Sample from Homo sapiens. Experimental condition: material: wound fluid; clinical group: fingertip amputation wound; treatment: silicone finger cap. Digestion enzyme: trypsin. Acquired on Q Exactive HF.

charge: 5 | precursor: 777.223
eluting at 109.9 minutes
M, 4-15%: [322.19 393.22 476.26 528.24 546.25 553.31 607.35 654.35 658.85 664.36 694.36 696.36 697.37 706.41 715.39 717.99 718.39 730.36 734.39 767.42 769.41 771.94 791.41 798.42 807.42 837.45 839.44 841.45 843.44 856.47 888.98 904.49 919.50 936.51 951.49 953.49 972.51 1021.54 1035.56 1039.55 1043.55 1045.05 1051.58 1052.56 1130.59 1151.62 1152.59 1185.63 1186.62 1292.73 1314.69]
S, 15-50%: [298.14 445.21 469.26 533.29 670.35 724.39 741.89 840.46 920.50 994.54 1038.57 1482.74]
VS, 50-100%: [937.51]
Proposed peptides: {"VDPVNFK(+58.01)LLSHC(+57.02)LLVTLAAHLPAEFTPAVHASLDK": "35%", "anything else": "65%"}
Measured neutral mass: 3881.079 Da
Annotation: internal PAE at 298.14, internal AHL at 322.19, internal LAAH at 393.22, internal PAEF at 445.21, y9^2 at 469.26, y5 at 533.29, internal PAEFT at 546.25, y6 at 670.35, y14^2 at 741.89, y7 at 769.41, b13^2 at 791.41, y15^2 at 798.42, b14-17^2 at 839.44, y8 at 840.46, b15-17^2 at 888.98, y25^3 at 904.49, y9-18 at 919.50, y9-17 at 920.50, y9 at 937.51, b8-18 at 953.49, y19^2 at 994.54, y10-17 at 1021.54, y10 at 1038.57, y20^2 at 1045.05, y11 at 1185.63, y12 at 1314.69, y14 at 1482.74